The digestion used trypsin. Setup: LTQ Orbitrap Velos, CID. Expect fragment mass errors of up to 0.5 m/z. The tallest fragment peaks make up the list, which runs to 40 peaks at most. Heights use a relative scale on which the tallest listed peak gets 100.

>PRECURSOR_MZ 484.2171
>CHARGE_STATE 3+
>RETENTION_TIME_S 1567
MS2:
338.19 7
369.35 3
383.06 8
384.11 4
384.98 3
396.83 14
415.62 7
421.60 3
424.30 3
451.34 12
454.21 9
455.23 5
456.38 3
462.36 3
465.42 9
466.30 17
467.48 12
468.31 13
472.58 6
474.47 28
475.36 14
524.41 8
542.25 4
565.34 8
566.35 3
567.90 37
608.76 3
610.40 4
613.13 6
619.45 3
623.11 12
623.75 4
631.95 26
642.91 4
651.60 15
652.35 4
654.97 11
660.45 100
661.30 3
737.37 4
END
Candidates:
#1 MGQSLSYAADDHR, probability 0.99
Calculated mass: 1449.6307 Da; Cleavages seen: 6 of 12; Residues the ladder does not order: S4-S6, Y7-A8, D10-R13
Identified fragments: 424.30 [y_7++], 542.25 [y_4+], 567.90 [y_10++], 613.13 [y_5+], 631.95 [y_11++], 660.45 [y_12++]